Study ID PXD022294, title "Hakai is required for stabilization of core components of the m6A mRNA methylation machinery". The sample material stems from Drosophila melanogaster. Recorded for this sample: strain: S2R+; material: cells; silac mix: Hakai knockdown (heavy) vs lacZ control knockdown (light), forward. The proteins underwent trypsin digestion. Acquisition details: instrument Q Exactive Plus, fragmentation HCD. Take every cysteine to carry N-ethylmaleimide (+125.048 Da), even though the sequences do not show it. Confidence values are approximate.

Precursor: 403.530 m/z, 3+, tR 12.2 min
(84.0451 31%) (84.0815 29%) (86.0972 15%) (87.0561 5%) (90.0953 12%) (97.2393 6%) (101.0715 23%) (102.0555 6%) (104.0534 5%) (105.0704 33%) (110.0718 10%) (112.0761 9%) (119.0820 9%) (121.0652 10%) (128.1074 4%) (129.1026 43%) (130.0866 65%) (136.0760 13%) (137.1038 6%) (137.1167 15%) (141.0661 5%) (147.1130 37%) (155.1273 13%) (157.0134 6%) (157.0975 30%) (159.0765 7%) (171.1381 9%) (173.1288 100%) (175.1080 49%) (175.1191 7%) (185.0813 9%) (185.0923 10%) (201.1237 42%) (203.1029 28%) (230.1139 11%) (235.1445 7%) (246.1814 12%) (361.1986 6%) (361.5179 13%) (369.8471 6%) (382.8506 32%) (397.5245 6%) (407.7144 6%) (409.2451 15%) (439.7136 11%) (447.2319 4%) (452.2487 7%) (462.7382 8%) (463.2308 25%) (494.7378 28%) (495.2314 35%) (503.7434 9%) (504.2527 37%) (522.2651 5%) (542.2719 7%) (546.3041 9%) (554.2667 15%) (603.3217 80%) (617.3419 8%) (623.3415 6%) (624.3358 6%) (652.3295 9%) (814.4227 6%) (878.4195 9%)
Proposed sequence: TTQNM[Oxidation]AHYVK (99%)
Chemical formula: C51H81N15O17S; Calculated monoisotopic mass: 1207.5656 Da; Matched intensity: 44%; Neutral mass: 1207.568 Da
Peak annotations:
84.0451  Imm-Q-NH3
84.0815  Imm-K-NH3
87.0561  Imm-N
101.0715  Imm-Q
104.0534  Imm-M
110.0718  Imm-H
129.1026  y_1-H2O
130.0866  y_1-NH3
136.0760  Imm-Y
147.1130  y_1
175.1080  a_2
185.0923  b_2-H2O
203.1029  b_2
246.1814  y_2
369.8471  y_9^3
397.5245  p-H2O^3
407.7144  y_7-CH4SO^2
409.2451  y_3
439.7136  y_7^2
495.2314  y_8-NH3^2
503.7434  y_8^2
522.2651  y_9-CH4SO^2
546.3041  y_4
554.2667  y_9^2
617.3419  y_5
814.4227  y_7-CH4SO
878.4195  y_7